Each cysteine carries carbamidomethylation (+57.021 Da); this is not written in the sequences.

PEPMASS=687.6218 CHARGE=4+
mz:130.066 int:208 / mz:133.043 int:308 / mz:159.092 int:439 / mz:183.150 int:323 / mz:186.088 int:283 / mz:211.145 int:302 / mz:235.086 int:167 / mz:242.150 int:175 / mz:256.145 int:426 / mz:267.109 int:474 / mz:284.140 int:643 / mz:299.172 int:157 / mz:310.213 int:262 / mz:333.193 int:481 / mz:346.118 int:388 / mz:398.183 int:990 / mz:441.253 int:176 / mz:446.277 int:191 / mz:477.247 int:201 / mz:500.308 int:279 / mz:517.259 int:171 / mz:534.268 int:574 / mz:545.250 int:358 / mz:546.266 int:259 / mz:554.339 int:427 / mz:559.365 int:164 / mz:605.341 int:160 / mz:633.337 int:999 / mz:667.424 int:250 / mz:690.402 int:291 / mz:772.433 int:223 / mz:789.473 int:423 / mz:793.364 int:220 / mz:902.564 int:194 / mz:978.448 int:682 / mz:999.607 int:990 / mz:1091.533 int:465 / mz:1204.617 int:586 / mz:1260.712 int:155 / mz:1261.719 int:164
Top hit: HEPIGVCGQIIPWNFPLVMLIWK, probability 0.99
Mods: only the fixed ones | Theoretical neutral mass: 2746.4491 Da | Matched intensity: 95% | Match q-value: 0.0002 | From protein: Aldehyde dehydrogenase 1A1 (ALDH1A1, P00352) | Position in protein: 157-179 | Species: Homo sapiens | Residues the ladder does not order: H1-E2, P3-I4, G8-Q9, P12-W13, N14-F15, P16-L17, W22-K23
Assigned peaks:
133.043  Imm-C(cam)
159.092  Imm-W
183.150  internal-PI-CO
186.088  internal-GQ
211.145  internal-PI
242.150  internal-QI
256.145  internal-PW-CO
267.109  b2+
284.140  internal-PW
299.172  internal-GQI
310.213  internal-PLV
333.193  y2+
346.118  internal-CGQ
398.183  internal-PWN
441.253  internal-PLVM
446.277  y3+
477.247  b4+
500.308  y8++
534.268  b5+
545.250  internal-PWNF
546.266  b10++
554.339  internal-PLVML
559.365  y4+
605.341  a6+
633.337  b6+
667.424  internal-PLVMLI
690.402  y5+
772.433  y12++
789.473  y6+
793.364  b7+
978.448  b9+
999.607  y8+
1091.533  b10+
1204.617  b11+
1260.712  y10+
1261.719  y10+ M+1

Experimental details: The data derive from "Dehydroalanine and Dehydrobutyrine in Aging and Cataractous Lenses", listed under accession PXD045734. The biological source of the sample is Homo sapiens. Proteolysis was carried out with trypsin. The measurements used Q Exactive as the mass spectrometer and HCD for fragmentation.